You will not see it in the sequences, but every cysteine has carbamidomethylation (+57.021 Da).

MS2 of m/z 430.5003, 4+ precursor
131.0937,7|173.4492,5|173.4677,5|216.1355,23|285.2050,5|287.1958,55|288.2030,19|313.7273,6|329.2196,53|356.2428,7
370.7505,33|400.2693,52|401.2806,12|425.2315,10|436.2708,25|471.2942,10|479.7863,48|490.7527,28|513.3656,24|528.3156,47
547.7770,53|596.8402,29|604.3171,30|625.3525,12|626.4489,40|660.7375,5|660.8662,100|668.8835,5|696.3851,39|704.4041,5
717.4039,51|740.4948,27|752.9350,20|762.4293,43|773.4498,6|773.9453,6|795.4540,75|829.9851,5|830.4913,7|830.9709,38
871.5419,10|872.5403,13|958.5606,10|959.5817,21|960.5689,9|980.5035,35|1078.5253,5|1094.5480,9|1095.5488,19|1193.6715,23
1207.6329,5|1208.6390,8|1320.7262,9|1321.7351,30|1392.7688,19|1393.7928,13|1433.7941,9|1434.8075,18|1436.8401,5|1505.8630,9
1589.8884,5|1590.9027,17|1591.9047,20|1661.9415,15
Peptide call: TPIAAGHPSMNLLLRK 0.99
Modified residues: none | Chemical formula: C76H131N23O20S | Precursor error: +3.5 ppm | Backbone bonds with an ion: 12 of 15 | Source protein: Isocitrate dehydrogenase [NAD] subunit alpha, mitochondrial (Idh3a, Q9D6R2) | Location: 101-116 | Neutral mass: 1717.972 Da
Interpreted peaks:
131.0937 → z1
287.1958 → z2
513.3656 → z4
626.4489 → z5
313.7273 → z5^2+
740.4948 → z6
370.7505 → z6^2+
871.5419 → z7
436.2708 → z7^2+
958.5606 → z8
479.7863 → z8^2+
596.8402 → z10^2+
625.3525 → z11^2+
696.3851 → z13^2+
752.9350 → z14^2+
216.1355 → c2
329.2196 → c3
471.2942 → c5
528.3156 → c6
762.4293 → c8
425.2315 → c9^2+
980.5035 → c10
490.7527 → c10^2+
1094.5480 → c11
547.7770 → c11^2+
1207.6329 → c12
604.3171 → c12^2+
1320.7262 → c13
660.8662 → c13^2+
1433.7941 → c14
717.4039 → c14^2+
1589.8884 → c15
795.4540 → c15^2+
288.2030 → z2+H
872.5403 → z7+H
1505.8630 → z14+H

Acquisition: Organism of origin: Mus musculus. Proteins were subjected to digestion with trypsin. Mass spectrometer LTQ Orbitrap Elite, fragmentation ETD.